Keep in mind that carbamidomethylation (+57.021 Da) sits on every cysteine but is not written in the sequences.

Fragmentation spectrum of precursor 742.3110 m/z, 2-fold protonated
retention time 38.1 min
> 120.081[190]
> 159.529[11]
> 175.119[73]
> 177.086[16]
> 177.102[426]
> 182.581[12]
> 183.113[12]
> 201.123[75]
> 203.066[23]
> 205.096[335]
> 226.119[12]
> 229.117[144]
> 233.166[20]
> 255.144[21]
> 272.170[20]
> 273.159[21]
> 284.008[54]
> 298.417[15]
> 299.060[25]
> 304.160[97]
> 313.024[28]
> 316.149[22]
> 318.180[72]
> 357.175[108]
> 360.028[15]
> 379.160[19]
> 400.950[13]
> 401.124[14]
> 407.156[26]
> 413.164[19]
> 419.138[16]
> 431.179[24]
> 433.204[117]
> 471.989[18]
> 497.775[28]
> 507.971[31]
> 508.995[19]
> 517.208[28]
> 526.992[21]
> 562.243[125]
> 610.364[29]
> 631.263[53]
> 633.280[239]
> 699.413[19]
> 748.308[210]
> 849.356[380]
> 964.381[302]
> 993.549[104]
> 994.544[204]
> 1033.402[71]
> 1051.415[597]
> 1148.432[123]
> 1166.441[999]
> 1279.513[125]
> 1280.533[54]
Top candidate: GFIDSDTDAEEER
Assignment confidence: 99%
Mods: none
Precursor error: -2.4 ppm
Intensity explained: 82%
Bonds covered: 11 of 12
From protein: Mediator of DNA damage checkpoint protein 1 (MDC1, Q14676)
Order not fixed by the main ion series: G1-F2
Interpreted peaks: y1 at 175.119, y2 at 304.160, y4 at 562.243, y5 at 633.280, y6 at 748.308, y7 at 849.356, y8 at 964.381, y10 at 1166.441, y11 at 1279.513, b2 at 205.096, b3 at 318.180, b4 at 433.204, b10 at 1051.415, y9-H2O^2 at 517.208, y10-H2O at 1148.432, y11-H2O^2 at 631.263, b10-H2O at 1033.402, a2 at 177.102, int(ID-CO) at 201.123, int(DS) at 203.066, int(ID) at 229.117, int(IDS) at 316.149, int(DSDT) at 419.138, imm F at 120.081

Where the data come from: Sampled organism(s): Homo sapiens. Fragmentation type: HCD.